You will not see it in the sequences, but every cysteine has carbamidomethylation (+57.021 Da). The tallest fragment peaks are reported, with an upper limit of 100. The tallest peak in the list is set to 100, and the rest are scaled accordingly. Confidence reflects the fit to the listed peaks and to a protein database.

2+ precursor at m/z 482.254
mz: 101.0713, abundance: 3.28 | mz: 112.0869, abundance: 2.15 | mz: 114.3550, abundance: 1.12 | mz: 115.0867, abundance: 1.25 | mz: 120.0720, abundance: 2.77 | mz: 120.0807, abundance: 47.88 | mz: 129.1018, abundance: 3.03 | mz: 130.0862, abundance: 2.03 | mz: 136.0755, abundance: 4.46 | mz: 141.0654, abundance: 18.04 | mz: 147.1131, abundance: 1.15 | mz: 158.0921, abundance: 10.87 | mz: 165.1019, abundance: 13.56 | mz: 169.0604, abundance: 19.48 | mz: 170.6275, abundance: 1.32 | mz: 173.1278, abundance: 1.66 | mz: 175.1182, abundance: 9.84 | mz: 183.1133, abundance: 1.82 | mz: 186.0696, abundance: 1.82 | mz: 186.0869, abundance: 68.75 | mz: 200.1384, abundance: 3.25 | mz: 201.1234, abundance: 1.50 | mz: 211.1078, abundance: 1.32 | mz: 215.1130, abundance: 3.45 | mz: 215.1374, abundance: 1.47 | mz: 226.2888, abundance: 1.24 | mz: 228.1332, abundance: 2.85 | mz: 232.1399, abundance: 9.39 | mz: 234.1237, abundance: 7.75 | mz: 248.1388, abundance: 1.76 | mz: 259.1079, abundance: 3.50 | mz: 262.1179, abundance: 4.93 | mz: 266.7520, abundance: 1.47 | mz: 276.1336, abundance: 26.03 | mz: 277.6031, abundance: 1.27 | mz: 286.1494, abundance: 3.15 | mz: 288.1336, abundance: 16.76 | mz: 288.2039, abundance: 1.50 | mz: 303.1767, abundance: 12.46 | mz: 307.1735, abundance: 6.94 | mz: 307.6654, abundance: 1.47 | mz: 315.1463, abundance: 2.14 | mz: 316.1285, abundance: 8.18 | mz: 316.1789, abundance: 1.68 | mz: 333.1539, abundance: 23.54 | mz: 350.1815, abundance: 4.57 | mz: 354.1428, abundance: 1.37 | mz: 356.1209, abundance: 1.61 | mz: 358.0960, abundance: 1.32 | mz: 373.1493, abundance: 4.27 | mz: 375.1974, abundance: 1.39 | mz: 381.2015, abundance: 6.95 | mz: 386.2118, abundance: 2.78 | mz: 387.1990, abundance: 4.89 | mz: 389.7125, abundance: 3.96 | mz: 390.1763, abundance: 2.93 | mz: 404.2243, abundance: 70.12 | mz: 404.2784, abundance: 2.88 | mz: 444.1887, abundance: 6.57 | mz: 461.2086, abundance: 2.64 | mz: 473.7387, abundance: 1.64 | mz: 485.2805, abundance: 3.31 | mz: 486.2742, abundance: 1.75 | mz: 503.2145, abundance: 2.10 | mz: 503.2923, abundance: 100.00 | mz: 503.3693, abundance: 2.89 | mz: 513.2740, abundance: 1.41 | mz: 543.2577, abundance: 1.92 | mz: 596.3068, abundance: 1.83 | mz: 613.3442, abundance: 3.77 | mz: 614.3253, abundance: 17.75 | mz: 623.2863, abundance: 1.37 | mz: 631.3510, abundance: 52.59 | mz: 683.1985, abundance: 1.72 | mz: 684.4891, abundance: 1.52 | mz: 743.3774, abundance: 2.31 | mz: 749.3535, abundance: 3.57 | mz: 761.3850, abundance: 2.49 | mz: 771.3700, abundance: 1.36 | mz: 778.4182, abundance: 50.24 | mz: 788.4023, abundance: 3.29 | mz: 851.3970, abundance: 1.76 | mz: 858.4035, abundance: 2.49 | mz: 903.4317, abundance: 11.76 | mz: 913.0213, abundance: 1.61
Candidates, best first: {"ANFQVTAGR": "99%"}
Modifications: none
Monoisotopic mass: 962.4934 Da
Source protein: MHD domain-containing protein (AXG93_1712s1450, A0A176W0I6)
Location: 339-347
Species: Marchantia polymorpha
Precursor neutral mass: 962.493 Da
Order not shown by the fragments: A1-N2
Labelled peaks: 175.12 [y1], 232.14 [y2], 303.18 [y3], 404.22 [y4], 503.29 [y5], 631.35 [y6], 316.18 [y6^2], 778.42 [y7], 389.71 [y7^2], 186.09 [b2], 333.15 [b3], 461.21 [b4], 215.11 [y2-17], 286.15 [y3-17], 386.21 [y4-18], 387.20 [y4-17], 485.28 [y5-18], 613.34 [y6-18], 614.33 [y6-17], 307.17 [y6-18^2], 307.67 [y6-17^2], 761.39 [y7-17], 381.20 [y7-17^2], 169.06 [b2-17], 315.15 [b3-18], 316.13 [b3-17], 444.19 [b4-17], 543.26 [b5-17], 771.37 [b8-18], 158.09 [a2], 473.74 [parent-17^2], 173.13 [int VT-28], 183.11 [int VT-18], 200.14 [int QV-28], 201.12 [int VT], 228.13 [int QV], 234.12 [int NF-28], 248.14 [int FQ-28], 262.12 [int NF], 276.13 [int FQ], 390.18 [int NFQ], 101.07 [immonium Q], 112.09 [immonium R-17], 120.08 [immonium F]

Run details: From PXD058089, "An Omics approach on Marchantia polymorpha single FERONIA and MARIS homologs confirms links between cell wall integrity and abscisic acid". Organism: Marchantia polymorpha. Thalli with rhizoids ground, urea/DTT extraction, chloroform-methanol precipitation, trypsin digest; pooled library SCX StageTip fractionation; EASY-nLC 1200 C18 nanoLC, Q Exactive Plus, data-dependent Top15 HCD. Sample conditions: run type: fraction series; material: thallus with rhizoids; pooled conditions: Tak-1, Tak-2, Mpfer-1, Mpmri-1; extract: strong cation exchange fractionation; fraction: SCX fraction 7. Proteolysis: trypsin. Instrument and fragmentation method: Q Exactive Plus, HCD.